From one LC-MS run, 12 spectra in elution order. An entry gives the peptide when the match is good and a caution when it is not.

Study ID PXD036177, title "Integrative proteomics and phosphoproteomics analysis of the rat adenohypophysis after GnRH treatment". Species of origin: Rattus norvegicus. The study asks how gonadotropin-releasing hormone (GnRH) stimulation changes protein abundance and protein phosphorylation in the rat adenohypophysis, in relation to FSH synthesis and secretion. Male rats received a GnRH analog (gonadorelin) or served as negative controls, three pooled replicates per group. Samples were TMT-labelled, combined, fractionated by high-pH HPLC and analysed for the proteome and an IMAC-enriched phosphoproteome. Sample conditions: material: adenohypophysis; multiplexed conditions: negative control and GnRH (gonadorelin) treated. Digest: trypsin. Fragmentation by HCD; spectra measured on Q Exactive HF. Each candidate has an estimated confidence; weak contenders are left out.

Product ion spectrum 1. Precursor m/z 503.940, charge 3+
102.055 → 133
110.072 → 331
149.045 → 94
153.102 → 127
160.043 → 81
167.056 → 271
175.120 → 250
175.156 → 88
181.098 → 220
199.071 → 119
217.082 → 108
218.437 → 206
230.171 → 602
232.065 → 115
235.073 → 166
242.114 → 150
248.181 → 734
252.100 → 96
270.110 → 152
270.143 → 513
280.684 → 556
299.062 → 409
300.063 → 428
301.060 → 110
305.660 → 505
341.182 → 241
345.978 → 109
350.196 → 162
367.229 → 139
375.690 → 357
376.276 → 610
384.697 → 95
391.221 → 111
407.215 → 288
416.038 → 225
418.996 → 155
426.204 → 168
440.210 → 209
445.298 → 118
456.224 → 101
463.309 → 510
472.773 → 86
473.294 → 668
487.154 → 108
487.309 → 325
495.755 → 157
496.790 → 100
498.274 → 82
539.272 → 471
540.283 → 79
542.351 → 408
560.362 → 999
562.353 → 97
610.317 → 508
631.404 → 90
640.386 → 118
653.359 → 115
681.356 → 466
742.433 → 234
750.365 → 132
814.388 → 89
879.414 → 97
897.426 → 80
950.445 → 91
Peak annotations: 376.276 = y1 +K(tmt); 463.309 = y2 +S; 560.362 = y3 +P; 280.684 = y3++; 631.404 = y4 +A; 742.433 = y5 +E(-h2o); 367.229 = b1 +(tmt)-H; 539.272 = b3 +GD; 270.143 = b3++; 610.317 = b4 +A; 305.660 = b4++; 681.356 = b5 +A; 341.182 = b5++; 384.697 = b6++ +S; 879.414 = b7 +E(-h2o); 440.210 = b7++; 950.445 = b8 +A; 445.298 = y2-H2O; 542.351 = y3-H2O; 750.365 = b6-H2O; 375.690 = b6-H2O++; 653.359 = a5; 199.071 = internal-SE(-h2o); 252.100 = internal-ASE(-h2o)-H2O; 270.110 = internal-ASE(-h2o); 110.072 = Imm-H; 230.171 = cleaved tag
Matches:
- (tmt)-HGDAASE(-h2o)APSK(tmt) | 0.60
- (tmt)-HGDAAS(-h2o)EAPSK(tmt) | 0.30
Species: Rattus norvegicus

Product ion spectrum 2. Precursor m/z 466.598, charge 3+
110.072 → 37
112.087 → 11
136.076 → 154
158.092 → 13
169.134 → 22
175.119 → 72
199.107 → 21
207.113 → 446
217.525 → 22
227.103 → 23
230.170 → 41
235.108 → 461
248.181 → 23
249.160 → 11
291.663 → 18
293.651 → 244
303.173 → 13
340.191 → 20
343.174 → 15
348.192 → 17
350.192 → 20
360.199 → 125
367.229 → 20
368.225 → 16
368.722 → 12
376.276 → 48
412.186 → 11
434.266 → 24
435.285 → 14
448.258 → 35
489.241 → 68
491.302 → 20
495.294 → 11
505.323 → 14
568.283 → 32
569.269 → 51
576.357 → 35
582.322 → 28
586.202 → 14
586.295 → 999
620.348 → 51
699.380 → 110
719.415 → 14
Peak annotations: 376.276 = y1 +K(tmt); 491.302 = y2 +D; 620.348 = y3 +E; 719.415 = y4 +V; 367.229 = b1 +(tmt)-H; 495.294 = b2 +Q; 582.322 = b3 +S; 291.663 = b3++; 340.191 = b4++ +P; 110.072 = Imm-H; 230.170 = cleaved tag
Matches:
- (tmt)-HQSPVEDK(tmt) | 0.90
Intensity explained: 9%
Peptide ends: one end was not made by the enzyme

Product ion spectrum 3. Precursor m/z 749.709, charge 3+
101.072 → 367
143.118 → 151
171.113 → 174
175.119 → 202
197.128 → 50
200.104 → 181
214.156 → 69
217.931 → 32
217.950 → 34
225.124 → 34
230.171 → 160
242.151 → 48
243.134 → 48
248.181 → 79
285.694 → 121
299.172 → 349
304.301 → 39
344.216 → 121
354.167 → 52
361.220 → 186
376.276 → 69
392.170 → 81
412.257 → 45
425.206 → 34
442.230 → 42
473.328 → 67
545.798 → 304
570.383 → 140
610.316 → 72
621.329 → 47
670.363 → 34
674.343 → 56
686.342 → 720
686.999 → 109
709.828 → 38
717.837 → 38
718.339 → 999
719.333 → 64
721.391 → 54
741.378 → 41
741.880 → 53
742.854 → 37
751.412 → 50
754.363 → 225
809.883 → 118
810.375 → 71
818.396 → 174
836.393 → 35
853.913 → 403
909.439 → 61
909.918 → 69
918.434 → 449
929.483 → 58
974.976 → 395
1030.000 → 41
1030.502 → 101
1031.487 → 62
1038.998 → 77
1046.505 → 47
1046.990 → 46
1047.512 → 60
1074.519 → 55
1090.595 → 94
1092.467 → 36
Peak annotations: 175.119 = y1 +R; 361.220 = y3 +SV; 1090.595 = y7; 545.798 = y7++; 610.316 = y8++ +E; 674.343 = y9++ +Q; 754.363 = y10++ +C(cam); 818.396 = y11++ +Q; 853.913 = y12++ +A; 918.434 = y13++ +E; 974.976 = y14++ +L; 1038.998 = y15++ +Q; 1074.519 = y16++ +A; 171.113 = b2 +VA; 299.172 = b3 +Q; 412.257 = b4 +L; 809.883 = y11-NH3++; 909.918 = y13-NH3++; 1030.000 = y15-H2O++; 1030.502 = y15-NH3++; 143.118 = a2; 200.104 = internal-AQ; 214.156 = internal-QL-CO; 225.124 = internal-LE-H2O; 242.151 = internal-QL; 243.134 = internal-LE; 442.230 = internal-AQLE; 101.072 = Imm-Q; 230.171 = cleaved tag
Matches:
- VAQLEAQC(cam)QEPC(cam)K(tmt)DSVR | 0.99
Intensity explained: 56%
Species: Rattus norvegicus

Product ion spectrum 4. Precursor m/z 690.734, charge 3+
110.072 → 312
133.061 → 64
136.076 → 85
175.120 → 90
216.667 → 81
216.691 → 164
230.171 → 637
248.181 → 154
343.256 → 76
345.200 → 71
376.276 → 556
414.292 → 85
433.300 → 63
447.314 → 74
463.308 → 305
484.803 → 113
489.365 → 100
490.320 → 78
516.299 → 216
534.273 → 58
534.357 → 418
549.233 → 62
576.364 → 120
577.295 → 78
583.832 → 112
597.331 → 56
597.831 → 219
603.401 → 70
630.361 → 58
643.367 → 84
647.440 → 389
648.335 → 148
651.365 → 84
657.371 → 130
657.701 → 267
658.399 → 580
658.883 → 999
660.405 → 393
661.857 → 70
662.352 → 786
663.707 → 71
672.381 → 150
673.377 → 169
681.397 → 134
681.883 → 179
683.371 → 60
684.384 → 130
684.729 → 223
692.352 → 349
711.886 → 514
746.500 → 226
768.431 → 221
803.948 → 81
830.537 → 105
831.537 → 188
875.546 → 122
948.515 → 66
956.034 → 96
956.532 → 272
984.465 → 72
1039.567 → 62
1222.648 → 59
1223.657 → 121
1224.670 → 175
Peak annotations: 376.276 = y1 +K(tmt); 463.308 = y2 +S; 647.440 = y4 +LA; 746.500 = y5 +V; 875.546 = y6 +E; 684.384 = y10++; 345.200 = b1 +(tmt)-D; 516.299 = b5++; 597.831 = b6++ +Y; 662.352 = b7++ +E; 711.886 = b8++ +V; 768.431 = b9++ +L; 803.948 = b10++ +A; 684.729 = precursor-NH3+++; 136.076 = Imm-Y; 230.171 = cleaved tag
Matches:
- (tmt)-DK(tmt)NTNYEVLASK(tmt) at M+1 | 0.99
Intensity explained: 39%

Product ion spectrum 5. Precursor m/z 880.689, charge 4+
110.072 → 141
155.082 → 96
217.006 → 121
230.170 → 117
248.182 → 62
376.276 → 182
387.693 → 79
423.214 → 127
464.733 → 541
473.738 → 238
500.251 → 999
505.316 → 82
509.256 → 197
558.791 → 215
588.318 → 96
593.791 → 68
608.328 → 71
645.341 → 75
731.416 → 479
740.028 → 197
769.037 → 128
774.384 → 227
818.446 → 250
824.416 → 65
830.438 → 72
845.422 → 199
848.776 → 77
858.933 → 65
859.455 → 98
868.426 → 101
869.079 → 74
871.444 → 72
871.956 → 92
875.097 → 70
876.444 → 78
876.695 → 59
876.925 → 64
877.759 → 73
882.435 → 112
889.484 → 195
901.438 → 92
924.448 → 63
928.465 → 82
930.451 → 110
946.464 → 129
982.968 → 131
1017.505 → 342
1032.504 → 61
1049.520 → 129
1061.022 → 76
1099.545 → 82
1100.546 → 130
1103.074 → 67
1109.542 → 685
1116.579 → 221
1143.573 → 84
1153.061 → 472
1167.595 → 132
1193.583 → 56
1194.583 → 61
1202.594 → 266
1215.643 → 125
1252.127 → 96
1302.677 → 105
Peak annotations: 376.276 = y1 +K(tmt); 505.316 = y2 +E; 731.416 = y4 +PE; 818.446 = y5 +S; 889.484 = y6 +A; 1049.520 = y7 +C(cam); 593.791 = y8++ +H; 982.968 = y15++; 1032.504 = y16++ +V; 1061.022 = y17++ +G; 1109.542 = y18++ +P; 740.028 = y18+++; 1153.061 = y19++ +S; 769.037 = y19+++; 1202.594 = y20++ +V; 1252.127 = y21++ +V; 588.318 = b4; 645.341 = b5 +G; 774.384 = b6 +E; 845.422 = b7 +A; 946.464 = b8 +T; 1017.505 = b9 +A; 1116.579 = b10 +V; 1215.643 = b11 +V; 1302.677 = b12 +S; 1100.546 = y18-H2O++; 1193.583 = y20-H2O++; 928.465 = b8-H2O; 876.444 = precursor-NH3++++; 155.082 = internal-PG; 110.072 = Imm-H; 230.170 = cleaved tag; 876.695 = precursor-NH3++++ isotope
Matches:
- (tmt)-ASAEGEATAVVSPGVTQAVVEEHC(cam)ASPEEK(tmt) with a sodium ion in place of a proton (+21.982 Da) (unlocalised) | 0.90
Species: Rattus norvegicus

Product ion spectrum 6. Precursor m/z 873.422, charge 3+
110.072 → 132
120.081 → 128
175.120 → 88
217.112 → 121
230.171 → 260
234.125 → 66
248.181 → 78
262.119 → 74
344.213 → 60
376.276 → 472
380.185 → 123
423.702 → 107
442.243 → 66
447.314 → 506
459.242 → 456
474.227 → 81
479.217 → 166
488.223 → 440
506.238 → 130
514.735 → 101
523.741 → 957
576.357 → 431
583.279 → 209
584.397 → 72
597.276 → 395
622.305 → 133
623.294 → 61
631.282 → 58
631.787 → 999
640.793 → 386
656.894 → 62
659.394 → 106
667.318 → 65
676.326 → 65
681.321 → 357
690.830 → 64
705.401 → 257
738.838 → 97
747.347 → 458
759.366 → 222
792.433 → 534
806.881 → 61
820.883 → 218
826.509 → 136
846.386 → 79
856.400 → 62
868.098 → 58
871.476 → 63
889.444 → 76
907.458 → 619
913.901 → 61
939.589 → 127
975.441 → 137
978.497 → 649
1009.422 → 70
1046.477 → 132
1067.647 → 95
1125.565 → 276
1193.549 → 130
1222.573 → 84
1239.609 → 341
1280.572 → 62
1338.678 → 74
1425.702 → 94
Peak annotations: 376.276 = y1 +K(tmt); 447.314 = y2 +A; 576.357 = y3 +E; 705.401 = y4 +E; 792.433 = y5 +S; 907.458 = y6 +D; 978.497 = y7 +A; 1125.565 = y8 +F; 1239.609 = y9 +N; 1338.678 = y10 +V; 1425.702 = y11 +S; 344.213 = b1 +(tmt)-N; 459.242 = b2 +N(deam); 622.305 = b3 +Y; 759.366 = b4 +H; 380.185 = b4++; 423.702 = b5++ +S; 975.441 = b6 +E; 488.223 = b6++; 1046.477 = b7 +A; 523.741 = b7++; 1193.549 = b8 +F; 597.276 = b8++; 1280.572 = b9 +S; 640.793 = b9++; 747.347 = b11++ +VN; 820.883 = b12++ +F; 856.400 = b13++ +A; 889.444 = y6-H2O; 1222.573 = y9-NH3; 479.217 = b6-H2O++; 514.735 = b7-H2O++; 631.787 = b9-H2O++; 681.321 = b10-H2O++; 738.838 = b11-NH3++; 234.125 = internal-NF-CO; 262.119 = internal-NF; 110.072 = Imm-H; 120.081 = Imm-F; 230.171 = cleaved tag
Matches:
- (tmt)-NN(deam)YHSEAFSVNFADSEEAK(tmt) | 0.90
- (tmt)-N(deam)NYHSEAFSVNFADSEEAK(tmt) | 0.10
Intensity explained: 84%

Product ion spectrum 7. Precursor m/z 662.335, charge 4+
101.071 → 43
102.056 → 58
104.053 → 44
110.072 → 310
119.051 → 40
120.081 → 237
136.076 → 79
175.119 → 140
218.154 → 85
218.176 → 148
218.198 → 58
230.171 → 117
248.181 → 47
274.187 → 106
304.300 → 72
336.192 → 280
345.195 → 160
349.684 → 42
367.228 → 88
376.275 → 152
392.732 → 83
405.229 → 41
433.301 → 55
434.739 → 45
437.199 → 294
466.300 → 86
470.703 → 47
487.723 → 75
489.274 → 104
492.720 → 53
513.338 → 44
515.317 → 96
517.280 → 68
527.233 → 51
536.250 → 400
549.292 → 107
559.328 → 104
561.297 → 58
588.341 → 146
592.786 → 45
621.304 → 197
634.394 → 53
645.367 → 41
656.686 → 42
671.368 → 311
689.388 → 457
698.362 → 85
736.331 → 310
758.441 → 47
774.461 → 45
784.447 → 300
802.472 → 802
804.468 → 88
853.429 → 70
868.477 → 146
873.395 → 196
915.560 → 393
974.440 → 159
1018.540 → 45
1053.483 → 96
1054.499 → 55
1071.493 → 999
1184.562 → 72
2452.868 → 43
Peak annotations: 175.119 = y1 +R; 405.229 = y3 +VM; 621.304 = y5 +SE; 736.331 = y6 +D; 873.395 = y7 +H; 437.199 = y7++; 974.440 = y8 +T; 487.723 = y8++; 1071.493 = y9 +P; 536.250 = y9++; 592.786 = y10++ +I; 1053.483 = y9-H2O; 101.071 = Imm-Q; 102.056 = Imm-E; 104.053 = Imm-M; 110.072 = Imm-H; 230.171 = cleaved tag
Matches:
- (tmt)-AQWGSNM(ox)QVTLIPTHDSEVMR at M+1 | 0.70
- (tmt)-AQW(ox)GSNMQVTLIPTHDSEVMR at M+1 | 0.15
Species: Rattus norvegicus

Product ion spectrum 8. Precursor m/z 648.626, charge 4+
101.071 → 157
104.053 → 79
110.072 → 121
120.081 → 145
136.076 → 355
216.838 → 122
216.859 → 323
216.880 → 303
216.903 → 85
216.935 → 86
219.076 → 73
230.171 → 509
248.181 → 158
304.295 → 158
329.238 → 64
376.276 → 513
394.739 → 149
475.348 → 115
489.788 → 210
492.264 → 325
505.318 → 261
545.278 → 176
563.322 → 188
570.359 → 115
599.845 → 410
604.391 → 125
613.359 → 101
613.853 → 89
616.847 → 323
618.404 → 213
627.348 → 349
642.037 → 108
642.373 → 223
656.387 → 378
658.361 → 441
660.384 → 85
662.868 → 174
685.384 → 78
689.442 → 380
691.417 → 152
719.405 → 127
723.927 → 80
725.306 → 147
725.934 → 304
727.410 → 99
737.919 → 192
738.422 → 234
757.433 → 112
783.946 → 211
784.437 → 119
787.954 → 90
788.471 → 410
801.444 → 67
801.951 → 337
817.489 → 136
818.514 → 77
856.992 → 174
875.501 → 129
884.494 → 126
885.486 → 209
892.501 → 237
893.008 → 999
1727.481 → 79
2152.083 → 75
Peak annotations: 376.276 = y1 +K(tmt); 475.348 = y2 +V; 604.391 = y3 +E; 691.417 = y4 +S; 788.471 = y5 +P; 394.739 = y5++; 875.501 = y6 +S; 599.845 = b8++; 656.387 = b9++ +L; 737.919 = b10++ +Y; 801.951 = b11++ +Q; 893.008 = b13-H2O++; 101.071 = Imm-Q; 136.076 = Imm-Y; 230.171 = cleaved tag; 738.422 = b10++ isotope
Matches:
- (tmt)-GGDK(tmt)PAVDLYQLSPSEVK(tmt) at M+1 | 0.99
Intensity explained: 39%
Species: Rattus norvegicus

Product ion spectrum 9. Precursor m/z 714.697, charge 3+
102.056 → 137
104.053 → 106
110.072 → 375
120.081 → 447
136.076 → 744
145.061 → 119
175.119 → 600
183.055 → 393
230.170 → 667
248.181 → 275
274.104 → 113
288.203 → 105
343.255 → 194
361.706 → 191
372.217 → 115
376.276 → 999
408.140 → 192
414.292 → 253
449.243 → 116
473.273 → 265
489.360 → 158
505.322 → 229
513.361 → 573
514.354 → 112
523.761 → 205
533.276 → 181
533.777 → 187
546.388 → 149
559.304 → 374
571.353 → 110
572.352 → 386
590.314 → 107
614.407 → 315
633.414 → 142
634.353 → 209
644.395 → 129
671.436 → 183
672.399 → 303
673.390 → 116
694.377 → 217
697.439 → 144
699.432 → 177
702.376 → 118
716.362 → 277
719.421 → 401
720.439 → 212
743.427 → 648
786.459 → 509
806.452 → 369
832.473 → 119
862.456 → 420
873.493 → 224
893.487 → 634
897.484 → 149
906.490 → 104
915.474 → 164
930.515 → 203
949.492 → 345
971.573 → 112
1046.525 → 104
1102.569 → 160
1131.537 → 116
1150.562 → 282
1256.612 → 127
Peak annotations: 175.119 = y1 +R; 288.203 = y2 +L; 572.352 = y5 +VNA; 719.421 = y6 +F; 806.452 = y7 +S; 893.487 = y8 +S; 343.255 = b1 +(tmt)-I; 414.292 = b2 +A; 513.361 = b3 +V; 614.407 = b4 +T; 671.436 = b5 +G; 786.459 = b6 +D; 873.493 = b7 +S; 930.515 = b8 +G; 1102.569 = b10 +N(deam)G; 274.104 = internal-TGD; 104.053 = Imm-M; 120.081 = Imm-F; 230.170 = cleaved tag
Matches:
- (tmt)-IAVTGDSGN(deam)GM(ox)SSFVNALR | 0.90
Intensity explained: 38%

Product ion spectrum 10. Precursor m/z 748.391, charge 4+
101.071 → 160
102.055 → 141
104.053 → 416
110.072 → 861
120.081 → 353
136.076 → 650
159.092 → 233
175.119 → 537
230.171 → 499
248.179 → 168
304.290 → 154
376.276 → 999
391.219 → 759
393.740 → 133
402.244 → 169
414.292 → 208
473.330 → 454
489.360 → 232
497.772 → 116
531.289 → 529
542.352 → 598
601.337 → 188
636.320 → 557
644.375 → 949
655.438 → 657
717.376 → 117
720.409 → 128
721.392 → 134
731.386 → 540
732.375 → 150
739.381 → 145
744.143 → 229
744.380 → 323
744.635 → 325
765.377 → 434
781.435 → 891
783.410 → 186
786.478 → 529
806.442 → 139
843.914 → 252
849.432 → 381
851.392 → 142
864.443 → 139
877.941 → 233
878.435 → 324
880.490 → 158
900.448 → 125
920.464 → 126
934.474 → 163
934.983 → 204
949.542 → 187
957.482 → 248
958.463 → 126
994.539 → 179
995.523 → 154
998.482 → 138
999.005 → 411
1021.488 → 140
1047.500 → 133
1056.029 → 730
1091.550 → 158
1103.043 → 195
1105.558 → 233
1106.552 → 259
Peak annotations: 175.119 = y1 +R; 402.244 = y3 +QV; 531.289 = y4 +E; 644.375 = y5 +L; 781.435 = y6 +H; 391.219 = y6++; 880.490 = y7 +V; 994.539 = y8 +N; 497.772 = y8++; 843.914 = y14++; 900.448 = y15++ +L; 957.482 = y16++ +N; 1021.488 = y17++ +Q; 1103.043 = y18++ +Y; 414.292 = b2 +(tmt)-AI; 542.352 = b3 +Q; 655.438 = b4 +I; 786.478 = b5 +M; 949.542 = b6 +Y; 1105.558 = y9-H2O; 1106.552 = y9-NH3; 744.143 = precursor-NH3++++; 101.071 = Imm-Q; 102.055 = Imm-E; 104.053 = Imm-M; 110.072 = Imm-H; 136.076 = Imm-Y; 230.171 = cleaved tag
Matches:
- (tmt)-AIQIMYQNLQQDGLENVHLEQVR plus a sodium ion in place of a proton (+21.982 Da), site not determined | 0.90

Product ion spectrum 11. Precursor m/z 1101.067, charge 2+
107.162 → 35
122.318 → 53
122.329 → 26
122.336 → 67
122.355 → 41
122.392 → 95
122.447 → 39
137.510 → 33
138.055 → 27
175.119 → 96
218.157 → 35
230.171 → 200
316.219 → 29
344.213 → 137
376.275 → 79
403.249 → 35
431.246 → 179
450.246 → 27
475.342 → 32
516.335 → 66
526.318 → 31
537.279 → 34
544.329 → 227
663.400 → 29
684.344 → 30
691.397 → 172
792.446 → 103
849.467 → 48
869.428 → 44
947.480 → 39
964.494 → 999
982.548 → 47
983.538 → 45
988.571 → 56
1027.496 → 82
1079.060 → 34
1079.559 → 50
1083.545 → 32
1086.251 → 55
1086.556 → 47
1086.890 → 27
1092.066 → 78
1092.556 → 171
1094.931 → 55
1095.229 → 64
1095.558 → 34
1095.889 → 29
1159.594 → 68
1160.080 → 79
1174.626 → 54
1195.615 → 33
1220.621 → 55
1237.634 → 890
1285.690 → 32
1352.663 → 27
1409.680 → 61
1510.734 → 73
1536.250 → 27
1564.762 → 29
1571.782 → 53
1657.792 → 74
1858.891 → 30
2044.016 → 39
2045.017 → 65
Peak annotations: 175.119 = y1 +R; 450.246 = y3 +FQ; 537.279 = y4 +S; 684.344 = y5 +F; 869.428 = y7 +GQ; 1027.496 = y9 +GT; 1237.634 = y11 +PL; 1352.663 = y12 +D; 1409.680 = y13 +G; 1510.734 = y14 +T; 1657.792 = y15 +F; 344.213 = b1 +(tmt)-N; 431.246 = b2 +S; 544.329 = b3 +L; 691.397 = b4 +F; 792.446 = b5 +T; 849.467 = b6 +G; 964.494 = b7 +D; 1174.626 = b9 +PL; 526.318 = b3-H2O; 316.219 = a1; 403.249 = a2; 516.335 = a3; 663.400 = a4; 1092.066 = precursor-H2O++; 1092.556 = precursor-NH3++; 230.171 = cleaved tag
Matches:
- (tmt)-NSLFTGDPLGTGQFSFQR | 0.99
Intensity explained: 70%
Species: Rattus norvegicus

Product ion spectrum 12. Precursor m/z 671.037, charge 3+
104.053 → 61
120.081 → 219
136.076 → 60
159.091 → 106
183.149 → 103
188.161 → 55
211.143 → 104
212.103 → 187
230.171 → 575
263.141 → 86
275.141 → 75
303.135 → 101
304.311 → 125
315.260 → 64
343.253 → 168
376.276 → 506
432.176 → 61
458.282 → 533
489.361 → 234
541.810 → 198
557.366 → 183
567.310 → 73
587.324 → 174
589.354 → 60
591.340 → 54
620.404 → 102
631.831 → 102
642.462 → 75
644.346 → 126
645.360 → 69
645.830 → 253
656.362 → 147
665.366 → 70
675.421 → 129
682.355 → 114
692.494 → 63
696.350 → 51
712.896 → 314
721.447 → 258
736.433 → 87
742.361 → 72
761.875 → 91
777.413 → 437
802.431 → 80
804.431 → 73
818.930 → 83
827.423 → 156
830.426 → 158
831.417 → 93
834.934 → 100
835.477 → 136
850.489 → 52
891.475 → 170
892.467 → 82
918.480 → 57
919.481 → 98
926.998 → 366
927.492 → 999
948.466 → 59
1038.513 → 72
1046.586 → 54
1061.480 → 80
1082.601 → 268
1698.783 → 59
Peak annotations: 376.276 = y1 +K(tmt); 489.361 = y2 +I; 620.404 = y3 +M; 721.447 = y4 +T; 1082.601 = y7 +PLE(na); 541.810 = y7++; 591.340 = y8++ +V; 712.896 = y10++ +GW; 777.413 = y11++ +E; 834.934 = y12++ +D; 343.253 = b1 +(tmt)-L; 458.282 = b2 +D; 587.324 = b3 +E; 644.346 = b4 +G; 830.426 = b5 +W; 315.260 = a1; 802.431 = a5; 665.366 = precursor-NH3+++; 104.053 = Imm-M; 159.091 = Imm-W; 230.171 = cleaved tag
Matches:
- (tmt)-LDEGWVPLETMIK(tmt) and a sodium ion in place of a proton (+21.982 Da), position not fixed by the fragments | 0.90
Species: Rattus norvegicus